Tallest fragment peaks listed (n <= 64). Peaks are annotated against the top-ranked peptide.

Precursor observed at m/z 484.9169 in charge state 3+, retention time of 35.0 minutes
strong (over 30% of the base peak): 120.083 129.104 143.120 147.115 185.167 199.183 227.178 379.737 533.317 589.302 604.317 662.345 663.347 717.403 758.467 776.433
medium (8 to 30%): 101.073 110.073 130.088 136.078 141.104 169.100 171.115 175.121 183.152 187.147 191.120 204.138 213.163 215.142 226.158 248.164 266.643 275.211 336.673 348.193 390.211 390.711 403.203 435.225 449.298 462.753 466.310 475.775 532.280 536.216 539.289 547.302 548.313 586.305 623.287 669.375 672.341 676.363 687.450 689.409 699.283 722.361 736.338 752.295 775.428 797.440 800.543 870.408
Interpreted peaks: immonium F 120.08, y1-H2O 129.10, y1-NH3 130.09, y1 147.12, b2-NH3 169.10, y2 204.14, y6 2+ 266.64, y4 348.19, y5 435.23, y6 532.28, b6-H2O 586.31, y7 589.30, b6 604.32, y8-CH4SO 672.34, a7 689.41, b7 717.40, y8 736.34
Possible sequences:
1. KGDFVGIM(+15.99)GPSGSGK (99%)
Modifications: oxidation on M8
Calculated monoisotopic mass: 1451.7079 Da
Precursor mass error: +14.4 ppm
Matched intensity: 32%
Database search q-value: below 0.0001
Precursor neutral mass: 1451.729 Da

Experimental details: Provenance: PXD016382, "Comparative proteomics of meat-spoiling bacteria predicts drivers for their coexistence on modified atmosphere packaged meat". Sample details: material: bacterial cells; medium: meat simulation medium; time: exponential growth phase. Digestion enzyme: trypsin. MS2 spectra: HCD, acquired on Q Exactive HF-X.